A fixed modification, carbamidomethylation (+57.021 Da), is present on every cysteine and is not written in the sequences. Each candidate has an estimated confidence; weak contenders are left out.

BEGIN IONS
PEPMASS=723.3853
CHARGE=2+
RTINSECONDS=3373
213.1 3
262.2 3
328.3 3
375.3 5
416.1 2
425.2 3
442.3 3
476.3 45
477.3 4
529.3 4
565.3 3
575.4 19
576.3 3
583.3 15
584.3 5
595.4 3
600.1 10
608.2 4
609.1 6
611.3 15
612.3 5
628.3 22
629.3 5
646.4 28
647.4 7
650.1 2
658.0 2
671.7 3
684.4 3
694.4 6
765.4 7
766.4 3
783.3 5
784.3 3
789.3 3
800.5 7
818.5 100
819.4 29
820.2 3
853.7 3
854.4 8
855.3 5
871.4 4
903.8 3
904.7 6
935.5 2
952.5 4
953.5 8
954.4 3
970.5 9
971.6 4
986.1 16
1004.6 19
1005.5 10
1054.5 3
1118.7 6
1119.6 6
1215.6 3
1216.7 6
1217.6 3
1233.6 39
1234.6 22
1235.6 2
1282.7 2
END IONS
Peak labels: 213.1 -> b2 | 262.2 -> y2 | 328.3 -> b3 | 375.3 -> y3 | 425.2 -> b4-NH3 | 442.3 -> b4 | 476.3 -> y4 | 477.3 -> y4 iso1 | 575.4 -> y5 | 576.3 -> y5 iso1 | 611.3 -> b5-NH3 | 612.3 -> b5-NH3 iso1 | 628.3 -> b5 | 629.3 -> b5 iso1 | 646.4 -> y6 | 647.4 -> y6 iso1 | 783.3 -> b7-NH3 | 784.3 -> b7-NH3 iso1 | 818.5 -> y8 | 819.4 -> y8 iso1 | 854.4 -> b8-NH3 | 855.3 -> b8-NH3 iso1 | 871.4 -> b8 | 952.5 -> b9-H2O | 953.5 -> b9-NH3 | 954.4 -> b9-NH3 iso1 | 970.5 -> b9 | 971.6 -> b9 iso1 | 1004.6 -> y9 | 1005.5 -> y9 iso1 | 1054.5 -> b10-NH3 | 1118.7 -> y10 | 1215.6 -> y11-H2O | 1216.7 -> y11-NH3 | 1217.6 -> y11-NH3 iso1 | 1233.6 -> y11 | 1234.6 -> y11 iso1 | 1282.7 -> b12-NH3
Suggested sequence: LVDNWTAAVTLDK
Probability: 99%
PTMs: none; Molecular formula: C65H104N16O21; Precursor mass error: -0.1 ppm; Bonds covered: 9 of 12; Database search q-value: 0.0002; Observed mass: 1444.756 Da; Order taken from the database: L1-V2, T6-A7, D12-K13

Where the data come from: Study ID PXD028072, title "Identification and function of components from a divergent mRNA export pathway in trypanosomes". Source organism: Trypanosoma cruzi Dm28c. Experimental condition: strain: Dm28c; genotype: wild type. Proteolytic enzyme: trypsin. Acquisition instrument: LTQ Orbitrap XL ETD. The fragment scans are low resolution (about ±0.5 m/z).